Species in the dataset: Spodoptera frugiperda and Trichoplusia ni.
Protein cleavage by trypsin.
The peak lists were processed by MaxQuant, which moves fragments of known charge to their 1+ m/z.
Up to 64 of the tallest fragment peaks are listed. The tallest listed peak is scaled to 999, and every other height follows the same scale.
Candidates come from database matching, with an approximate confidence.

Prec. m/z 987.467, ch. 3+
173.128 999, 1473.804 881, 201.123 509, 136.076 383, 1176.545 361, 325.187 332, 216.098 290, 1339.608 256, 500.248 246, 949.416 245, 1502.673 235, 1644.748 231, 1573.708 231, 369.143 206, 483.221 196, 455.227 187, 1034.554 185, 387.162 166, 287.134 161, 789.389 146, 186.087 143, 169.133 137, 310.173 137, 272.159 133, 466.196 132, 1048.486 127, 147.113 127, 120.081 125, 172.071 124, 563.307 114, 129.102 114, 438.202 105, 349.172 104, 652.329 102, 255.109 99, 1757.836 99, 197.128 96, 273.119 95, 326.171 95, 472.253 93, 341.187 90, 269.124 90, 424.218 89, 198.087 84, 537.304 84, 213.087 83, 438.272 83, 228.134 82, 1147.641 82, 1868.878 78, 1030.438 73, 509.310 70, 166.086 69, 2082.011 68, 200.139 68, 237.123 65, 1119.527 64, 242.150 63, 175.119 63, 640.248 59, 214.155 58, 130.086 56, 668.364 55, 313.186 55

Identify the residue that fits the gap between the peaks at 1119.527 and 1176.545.
That is a gap of 57.018, so it matches glycine (G) (residue mass 57.021).

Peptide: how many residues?
Its length is 26 residues.

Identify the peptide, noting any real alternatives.
SIANTYDNPVQLAAYYGAVC[Carbamidomethyl]HDLNYK (very high)

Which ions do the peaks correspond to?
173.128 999 a2, 1473.804 881 unknown, 201.123 509 b2, 136.076 383 imm Y, 1176.545 361 y10, 325.187 332 PVQ internal, 216.098 290 NT internal, 1339.608 256 y11, 500.248 246 unknown, 949.416 245 y7, 1502.673 235 y12, 1644.748 231 y14, 1573.708 231 y13, 369.143 206 unknown, 483.221 196 unknown, 455.227 187 unknown, 1034.554 185 unknown, 387.162 166 unknown, 287.134 161 ANT internal, 789.389 146 y6, 186.087 143 AN internal, 169.133 137 PV-CO internal, 310.173 137 y2, 272.159 133 b3, 466.196 132 unknown, 1048.486 127 y8, 147.113 127 y1, 120.081 125 unknown, 172.071 124 unknown, 563.307 114 unknown, 129.102 114 y1-H2O, 438.202 105 unknown, 349.172 104 unknown, 652.329 102 y5, 255.109 99 unknown, 1757.836 99 y15, 197.128 96 PV internal, 273.119 95 unknown, 326.171 95 unknown, 472.253 93 unknown, 341.187 90 unknown, 269.124 90 ANT-H2O internal, 424.218 89 y3, 198.087 84 NT-H2O internal, 537.304 84 y4, 213.087 83 unknown, 438.272 83 PVQL internal, 228.134 82 VQ internal, 1147.641 82 unknown, 1868.878 78 unknown, 1030.438 73 unknown, 509.310 70 PVQLA internal, 166.086 69 unknown, 2082.011 68 y18, 200.139 68 VQ-CO internal, 237.123 65 unknown, 1119.527 64 y9, 242.150 63 QL internal, 175.119 63 unknown, 640.248 59 unknown, 214.155 58 QL-CO internal, 130.086 56 y1-NH3, 668.364 55 unknown, 313.186 55 QLA internal

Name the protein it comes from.
Mitochondrial genome maintenance exonuclease 1 (LOC118267920, A0A9R0EJ71, Spodoptera frugiperda), residues 311 to 336 (other genes whose proteins hold it: 1).

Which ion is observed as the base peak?
m/z 173.128 corresponds to a2, i.e. the first 2 residues (SI), charge 1+, minus CO.

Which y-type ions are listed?
y1, y2, y3, y4, y5, y6, y7, y8, y9, y10, y11, y12, y13, y14, y15 and y18.

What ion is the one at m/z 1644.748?
The peak at m/z 1644.748 is the ion y14, which here means the last 14 residues (AAYYGAVCHDLNYK), charge 1+.